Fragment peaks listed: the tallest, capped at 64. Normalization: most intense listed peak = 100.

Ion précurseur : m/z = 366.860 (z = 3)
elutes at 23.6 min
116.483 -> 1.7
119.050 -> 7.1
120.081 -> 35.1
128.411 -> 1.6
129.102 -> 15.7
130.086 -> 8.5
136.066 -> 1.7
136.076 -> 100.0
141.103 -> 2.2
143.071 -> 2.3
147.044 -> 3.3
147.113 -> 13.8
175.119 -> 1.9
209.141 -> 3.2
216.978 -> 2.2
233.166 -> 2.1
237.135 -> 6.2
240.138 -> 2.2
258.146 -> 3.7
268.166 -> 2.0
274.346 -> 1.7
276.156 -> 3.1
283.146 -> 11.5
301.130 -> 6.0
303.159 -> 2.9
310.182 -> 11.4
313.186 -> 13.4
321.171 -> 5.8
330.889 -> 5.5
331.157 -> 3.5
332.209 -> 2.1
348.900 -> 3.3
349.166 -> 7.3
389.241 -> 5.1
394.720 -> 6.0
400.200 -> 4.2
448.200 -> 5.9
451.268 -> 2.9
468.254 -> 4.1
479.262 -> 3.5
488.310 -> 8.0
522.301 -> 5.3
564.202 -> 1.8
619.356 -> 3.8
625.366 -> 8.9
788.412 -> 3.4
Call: YFYHVLEK - confident
Calculated mass: 1097.5546 Da | Explained intensity: 75% | Bonds covered: 7 of 7 | Stretches of unproven order: none
Assignments:
ion	m/z
immonium F	120.081
y1-H2O	129.102
y1-NH3	130.086
immonium Y	136.076
y1	147.113
internal HV-CO	209.141
internal HV	237.135
y2-H2O	258.146
y2	276.156
a2	283.146
internal YH	301.130
y5^2+	313.186
y3	389.241
y6^2+	394.720
internal YHV	400.200
internal FYH	448.200
y7^2+	468.254
internal HVLE	479.262
y4	488.310
y5	625.366

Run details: Experimental condition: organism: Plasmodium falciparum; strain: NF54; extract: streptavidin pull-down of biotinylated proteins; method: nanoLC-MS/MS Orbitrap Exploris 480 DDA positive mode. Enzymatic digestion was performed using trypsin. Fragmentation by HCD.